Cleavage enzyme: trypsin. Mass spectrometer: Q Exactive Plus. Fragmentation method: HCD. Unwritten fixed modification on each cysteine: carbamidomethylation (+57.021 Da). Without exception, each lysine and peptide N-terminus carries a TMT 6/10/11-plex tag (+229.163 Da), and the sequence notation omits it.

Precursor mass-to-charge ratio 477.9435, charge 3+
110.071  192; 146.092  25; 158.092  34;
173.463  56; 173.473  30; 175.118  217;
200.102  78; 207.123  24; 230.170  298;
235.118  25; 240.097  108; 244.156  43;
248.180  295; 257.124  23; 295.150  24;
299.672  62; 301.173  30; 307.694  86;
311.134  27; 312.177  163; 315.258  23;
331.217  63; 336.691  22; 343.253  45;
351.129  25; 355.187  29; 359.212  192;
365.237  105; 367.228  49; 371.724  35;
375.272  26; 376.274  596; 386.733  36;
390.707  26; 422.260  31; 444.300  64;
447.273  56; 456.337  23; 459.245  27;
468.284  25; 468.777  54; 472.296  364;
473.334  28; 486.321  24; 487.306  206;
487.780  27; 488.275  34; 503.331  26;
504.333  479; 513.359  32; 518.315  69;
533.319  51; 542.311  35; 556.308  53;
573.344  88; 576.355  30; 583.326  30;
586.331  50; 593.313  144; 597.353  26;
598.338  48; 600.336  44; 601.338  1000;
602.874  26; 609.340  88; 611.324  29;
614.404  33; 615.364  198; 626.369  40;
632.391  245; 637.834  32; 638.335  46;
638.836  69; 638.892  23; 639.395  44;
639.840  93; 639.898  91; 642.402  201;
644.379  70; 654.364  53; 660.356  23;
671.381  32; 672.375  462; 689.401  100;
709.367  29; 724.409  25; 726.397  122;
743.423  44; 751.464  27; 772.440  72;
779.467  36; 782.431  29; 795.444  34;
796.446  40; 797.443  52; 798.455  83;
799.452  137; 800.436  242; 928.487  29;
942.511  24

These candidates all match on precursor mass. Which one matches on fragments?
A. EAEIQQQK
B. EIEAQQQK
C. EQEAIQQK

Pick B, EIEAQQQK.

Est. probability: 99%
Annotation: 376.274 = y1 | 504.333 = y2 | 632.391 = y3 | 359.212 = b1 | 472.296 = b2 | 601.338 = b3 | 672.375 = b4 | 800.436 = b5 | 928.487 = b6 | 486.321 = y2-H2O | 487.306 = y2-NH3 | 244.156 = y2-NH3++ | 615.364 = y3-NH3 | 743.423 = y4-NH3 | 942.511 = y6-H2O | 583.326 = b3-H2O | 654.364 = b4-H2O | 331.217 = a1 | 444.300 = a2 | 573.344 = a3 | 644.379 = a4 | 772.440 = a5 | 200.102 = internal AQ | 257.124 = internal QQ | 230.170 = whole tag